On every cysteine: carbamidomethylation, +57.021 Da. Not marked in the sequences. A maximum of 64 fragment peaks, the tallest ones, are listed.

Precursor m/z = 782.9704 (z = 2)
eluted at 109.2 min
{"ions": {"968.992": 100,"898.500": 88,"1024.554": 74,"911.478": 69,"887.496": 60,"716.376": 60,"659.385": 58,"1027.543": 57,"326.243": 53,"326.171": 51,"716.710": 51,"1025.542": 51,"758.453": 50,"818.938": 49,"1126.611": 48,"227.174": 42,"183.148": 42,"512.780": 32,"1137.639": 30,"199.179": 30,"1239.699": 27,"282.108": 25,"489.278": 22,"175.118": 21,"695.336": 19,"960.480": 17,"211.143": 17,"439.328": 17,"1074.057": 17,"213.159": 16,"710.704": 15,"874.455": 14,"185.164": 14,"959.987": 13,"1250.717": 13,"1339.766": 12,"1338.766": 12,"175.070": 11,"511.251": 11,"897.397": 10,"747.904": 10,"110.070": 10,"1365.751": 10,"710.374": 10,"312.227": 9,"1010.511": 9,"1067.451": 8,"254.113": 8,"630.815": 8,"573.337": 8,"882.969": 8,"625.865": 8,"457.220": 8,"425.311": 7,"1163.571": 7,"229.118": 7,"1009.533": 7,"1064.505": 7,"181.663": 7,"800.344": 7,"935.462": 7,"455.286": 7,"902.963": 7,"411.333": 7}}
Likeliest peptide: LIVLVEPVEAIVDR
Match confidence: secure
Competing matches: nothing close
Modifications: none | Bond coverage: 7 of 13 | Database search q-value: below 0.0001
Explained peaks: 175.118 [y1]; 199.179 [a2]; 227.174 [b2]; 312.227 [internal VLV]; 326.171 [internal VEP]; 326.243 [b3]; 411.333 [a4]; 425.311 [internal IVLV]; 439.328 [b4]; 573.337 [y5]; 898.500 [y8]; 1009.533 [y9-18]; 1010.511 [y9-17]; 1027.543 [y9]; 1126.611 [y10]; 1239.699 [y11]; 1338.766 [y12]; 1339.766 [y12 M+1]
Probably co-isolated: DSPLDGQAAEDLLHEVGITVNR (3+, m/z 783.73): 489.278 [y4]; 659.385 [y6]; 758.453 [y7]; 887.496 [y8]; 1024.554 [y9]; 1137.639 [y10]; 1250.717 [y11]; 1365.751 [y12]

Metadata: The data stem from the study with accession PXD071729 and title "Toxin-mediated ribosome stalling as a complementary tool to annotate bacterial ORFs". The sample was sourced from Mycobacterium tuberculosis H37Rv. The digestion used trypsin. Data acquired on Orbitrap Eclipse.